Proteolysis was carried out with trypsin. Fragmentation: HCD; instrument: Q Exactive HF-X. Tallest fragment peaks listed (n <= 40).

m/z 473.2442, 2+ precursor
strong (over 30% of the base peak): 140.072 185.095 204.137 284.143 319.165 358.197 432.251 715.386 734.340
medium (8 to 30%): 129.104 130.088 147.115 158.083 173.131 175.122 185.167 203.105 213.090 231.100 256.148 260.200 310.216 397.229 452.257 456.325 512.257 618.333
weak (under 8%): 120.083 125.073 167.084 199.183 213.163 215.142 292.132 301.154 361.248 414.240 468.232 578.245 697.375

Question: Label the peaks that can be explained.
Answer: 147.115: y1+ +K, 204.137: y2+ +G, 319.165: y3+ +N(+0.98), 432.251: y4+ +L, 618.333: y5+ +W, 715.386: y6+ +P, 358.197: y6++, 231.100: b2+ +ET, 129.104: y1-H2O+, 130.088: y1-NH3+, 414.240: y4-H2O+, 301.154: y5-NH3++, 213.090: b2-H2O+, 203.105: a2+, 256.148: internal-PW-CO, 284.143: internal-PW, 397.229: internal-PWL, 512.257: internal-PWLN(+0.98)

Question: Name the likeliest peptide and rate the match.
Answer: ETPWLN(+0.98)GK (prob. 99%)

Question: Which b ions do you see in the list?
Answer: b2.

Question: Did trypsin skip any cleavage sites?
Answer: Zero missed sites.

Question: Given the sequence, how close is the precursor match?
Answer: +14.3 ppm, based on a calculated m/z of 473.2375.

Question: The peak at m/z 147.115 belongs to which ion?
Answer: m/z 147.115 is y1+: the last residue (K), charge 1+.